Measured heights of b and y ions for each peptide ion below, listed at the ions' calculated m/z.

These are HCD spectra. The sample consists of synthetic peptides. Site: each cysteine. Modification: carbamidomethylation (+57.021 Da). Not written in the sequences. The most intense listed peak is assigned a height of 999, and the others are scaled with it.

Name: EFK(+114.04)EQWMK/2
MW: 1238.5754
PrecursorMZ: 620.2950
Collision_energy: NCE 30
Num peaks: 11
147.113 749 y1
277.118 50 b2
278.153 579 y2
464.233 529 y3
482.239 290 y6++
519.256 280 b3
555.774 300 y7++
592.291 509 y4
721.334 999 y5
962.437 60 b6
963.472 539 y6

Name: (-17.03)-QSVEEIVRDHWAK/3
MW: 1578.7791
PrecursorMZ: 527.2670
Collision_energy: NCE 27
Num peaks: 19
147.113 30 y1
199.071 40 b2
218.150 30 y2
271.148 30 y4++
298.140 70 b3
404.229 40 y3
406.712 70 y6++
427.182 60 b4
456.246 150 y7++
512.788 310 y8++
541.288 50 y4
556.225 40 b5
577.309 599 y9++
588.786 10 b10++
641.831 999 y10++
656.315 10 y5
681.826 10 b11++
691.365 110 y11++
717.344 30 b12++

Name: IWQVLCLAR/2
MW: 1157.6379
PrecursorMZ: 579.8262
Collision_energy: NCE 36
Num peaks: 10
175.119 250 y1
246.156 60 y2
300.171 260 b2
359.240 90 y3
428.229 90 b3
519.271 220 y4
632.355 559 y5
731.423 669 y6
859.482 999 y7
1045.561 80 y8

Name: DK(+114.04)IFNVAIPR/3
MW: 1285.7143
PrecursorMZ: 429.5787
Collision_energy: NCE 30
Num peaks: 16
136.589 20 y2++
175.119 170 y1
193.132 10 y3++
272.172 460 y2
358.172 110 b2
385.256 430 y3
416.222 20 b6++
456.293 999 y4
471.256 180 b3
555.361 160 y5
618.325 90 b4
669.404 100 y6
732.367 190 b5
816.473 10 y7
831.436 60 b6
902.473 20 b7